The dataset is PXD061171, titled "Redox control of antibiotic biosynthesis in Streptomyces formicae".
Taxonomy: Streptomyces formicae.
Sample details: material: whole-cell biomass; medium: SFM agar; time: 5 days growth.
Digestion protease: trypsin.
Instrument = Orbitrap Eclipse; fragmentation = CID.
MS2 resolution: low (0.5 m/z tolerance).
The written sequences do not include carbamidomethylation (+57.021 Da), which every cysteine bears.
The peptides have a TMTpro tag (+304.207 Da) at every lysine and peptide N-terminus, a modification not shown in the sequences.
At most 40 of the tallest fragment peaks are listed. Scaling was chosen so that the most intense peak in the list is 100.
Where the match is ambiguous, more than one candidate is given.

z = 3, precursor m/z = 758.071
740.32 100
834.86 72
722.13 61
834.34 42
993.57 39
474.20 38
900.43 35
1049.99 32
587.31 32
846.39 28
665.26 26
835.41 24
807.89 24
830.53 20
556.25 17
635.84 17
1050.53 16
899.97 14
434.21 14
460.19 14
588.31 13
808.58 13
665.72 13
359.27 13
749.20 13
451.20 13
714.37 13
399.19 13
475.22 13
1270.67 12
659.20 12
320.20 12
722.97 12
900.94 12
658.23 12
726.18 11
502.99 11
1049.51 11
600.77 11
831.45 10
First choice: EPGEEPSVAELATALDALR (very strong)
Monoisotopic mass: 2271.1919 Da
Explained intensity: 42%
Order not shown by the fragments: P2-E5, P6-A9, E10-L11, A12-T13, A17-L18
Labelled peaks:
359.27 → y3+
434.21 → b1+
474.20 → y4+
475.22 → y4+ M+1
587.31 → y5+
600.77 → b9++
658.23 → y6+
665.26 → b10++ or y13++
714.37 → y14++
722.13 → b11++
807.89 → b13++
830.53 → y8+
831.45 → y8+ M+1
846.39 → b5+
900.43 → b15++
1049.99 → b18++